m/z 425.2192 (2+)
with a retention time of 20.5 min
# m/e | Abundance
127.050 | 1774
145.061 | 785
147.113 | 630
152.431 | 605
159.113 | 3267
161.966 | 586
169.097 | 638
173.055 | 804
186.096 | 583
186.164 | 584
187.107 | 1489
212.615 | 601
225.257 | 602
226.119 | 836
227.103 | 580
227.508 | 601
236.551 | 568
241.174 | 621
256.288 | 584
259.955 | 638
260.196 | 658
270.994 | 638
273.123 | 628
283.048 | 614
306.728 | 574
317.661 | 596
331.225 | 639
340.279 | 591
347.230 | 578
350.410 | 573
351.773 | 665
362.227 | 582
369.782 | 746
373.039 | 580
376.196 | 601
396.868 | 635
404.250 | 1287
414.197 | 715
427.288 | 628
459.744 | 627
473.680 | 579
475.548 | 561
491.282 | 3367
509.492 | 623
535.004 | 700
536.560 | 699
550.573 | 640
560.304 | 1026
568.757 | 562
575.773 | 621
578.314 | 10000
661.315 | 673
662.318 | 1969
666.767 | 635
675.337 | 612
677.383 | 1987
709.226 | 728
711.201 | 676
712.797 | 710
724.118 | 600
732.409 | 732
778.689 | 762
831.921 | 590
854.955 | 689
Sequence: GDVSSGSLK
Estimated probability: 99%
Not ruled out: none
Modified residues: none; Chemical formula: C34H60N10O15; Monoisotopic mass: 848.4240 Da; Cleavages seen: 7 of 8; Order not fixed by the main ion series: G1-D2
Assigned peaks:
147.113 y1
260.196 y2
347.230 y3
404.250 y4
491.282 y5
578.314 y6
677.383 y7
173.055 b2
560.304 y6-H2O
145.061 a2

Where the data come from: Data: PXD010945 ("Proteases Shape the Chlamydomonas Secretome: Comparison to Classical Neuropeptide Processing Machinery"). The specimen is from Chlamydomonas reinhardtii. Digestion: trypsin. Instrument = Orbitrap Fusion.